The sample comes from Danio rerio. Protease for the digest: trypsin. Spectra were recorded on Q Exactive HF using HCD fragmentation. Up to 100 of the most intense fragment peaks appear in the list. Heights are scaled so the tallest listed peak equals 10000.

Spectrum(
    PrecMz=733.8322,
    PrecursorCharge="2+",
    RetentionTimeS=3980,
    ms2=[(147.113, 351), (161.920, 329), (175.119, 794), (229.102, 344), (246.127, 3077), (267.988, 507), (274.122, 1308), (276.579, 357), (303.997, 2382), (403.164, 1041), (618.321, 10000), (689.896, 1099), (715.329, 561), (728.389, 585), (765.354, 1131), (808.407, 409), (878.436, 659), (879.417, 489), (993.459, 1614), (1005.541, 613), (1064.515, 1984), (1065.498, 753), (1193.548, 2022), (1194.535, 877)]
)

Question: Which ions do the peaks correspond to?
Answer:
y1: 175.119
a2: 246.127
b2: 274.122
b3: 403.164
y6: 765.354
y7: 878.436
y8: 993.459
y10: 1193.548

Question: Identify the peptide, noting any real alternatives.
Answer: C(+57.02)LEADIQEFGER
Confidence: very high, 99%

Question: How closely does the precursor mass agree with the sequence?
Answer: The expected m/z is 733.8326, making the error -0.6 ppm.

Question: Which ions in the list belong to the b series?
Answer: b2 and b3.